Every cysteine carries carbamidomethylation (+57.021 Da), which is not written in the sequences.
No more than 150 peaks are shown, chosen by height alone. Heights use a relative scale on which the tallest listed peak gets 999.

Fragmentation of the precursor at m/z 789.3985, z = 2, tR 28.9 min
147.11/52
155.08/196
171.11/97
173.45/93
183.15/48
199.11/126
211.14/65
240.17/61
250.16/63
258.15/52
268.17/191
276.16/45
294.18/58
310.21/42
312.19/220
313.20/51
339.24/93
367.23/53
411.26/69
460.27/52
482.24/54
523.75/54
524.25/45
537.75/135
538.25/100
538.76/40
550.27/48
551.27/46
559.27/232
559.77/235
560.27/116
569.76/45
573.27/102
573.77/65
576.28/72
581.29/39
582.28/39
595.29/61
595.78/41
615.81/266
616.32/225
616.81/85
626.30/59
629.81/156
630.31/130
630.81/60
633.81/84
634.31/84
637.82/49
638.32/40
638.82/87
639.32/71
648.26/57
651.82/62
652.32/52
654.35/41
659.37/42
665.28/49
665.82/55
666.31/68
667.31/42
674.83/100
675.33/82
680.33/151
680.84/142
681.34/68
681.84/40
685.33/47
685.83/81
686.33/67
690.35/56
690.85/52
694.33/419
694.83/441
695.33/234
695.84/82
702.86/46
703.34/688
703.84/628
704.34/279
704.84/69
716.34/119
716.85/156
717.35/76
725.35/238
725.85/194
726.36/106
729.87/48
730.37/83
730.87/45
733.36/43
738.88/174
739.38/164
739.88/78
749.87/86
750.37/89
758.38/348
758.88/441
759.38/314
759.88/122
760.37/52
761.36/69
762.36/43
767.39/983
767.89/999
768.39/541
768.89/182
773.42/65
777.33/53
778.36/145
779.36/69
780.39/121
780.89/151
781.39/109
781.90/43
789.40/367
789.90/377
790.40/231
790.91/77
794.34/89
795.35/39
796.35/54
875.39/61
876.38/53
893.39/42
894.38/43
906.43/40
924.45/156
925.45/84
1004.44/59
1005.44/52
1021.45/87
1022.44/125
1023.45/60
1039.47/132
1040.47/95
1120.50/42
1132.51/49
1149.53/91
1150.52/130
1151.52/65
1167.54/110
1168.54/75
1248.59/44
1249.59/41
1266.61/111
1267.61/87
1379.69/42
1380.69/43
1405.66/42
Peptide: not identified
Precursor neutral mass: 1576.782 Da

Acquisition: Derived from Fusobacterium nucleatum subsp. nucleatum ATCC 23726. Experimental condition: strain: ATCC 23726. Enzyme: trypsin. The fragmentation method was HCD, and the measurements were made on Orbitrap Fusion.